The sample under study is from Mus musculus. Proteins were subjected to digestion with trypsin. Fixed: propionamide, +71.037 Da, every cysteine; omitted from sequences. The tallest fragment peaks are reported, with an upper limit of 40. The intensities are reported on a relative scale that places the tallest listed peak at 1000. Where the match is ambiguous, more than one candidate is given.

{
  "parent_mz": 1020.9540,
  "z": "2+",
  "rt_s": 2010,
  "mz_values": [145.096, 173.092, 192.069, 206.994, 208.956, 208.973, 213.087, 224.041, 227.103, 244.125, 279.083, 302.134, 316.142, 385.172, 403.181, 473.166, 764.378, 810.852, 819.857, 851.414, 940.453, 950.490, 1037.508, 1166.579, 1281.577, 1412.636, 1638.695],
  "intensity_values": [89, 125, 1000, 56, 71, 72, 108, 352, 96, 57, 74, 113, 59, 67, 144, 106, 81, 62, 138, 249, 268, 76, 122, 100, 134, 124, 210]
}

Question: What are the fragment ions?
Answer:
ion	m/z
y7	764.378
y8	851.414
y9	950.490
y10	1037.508
y11	1166.579
y12	1281.577
y13	1412.636
y15	1638.695
y15++	819.857
b2	173.092
b3	302.134
b4	403.181
y15-H2O++	810.852
b4-H2O	385.172
a2	145.096
int PE	227.103
int PEMD	473.166

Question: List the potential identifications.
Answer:
1) TAETPEMDESVSSSNTSLR - 0.99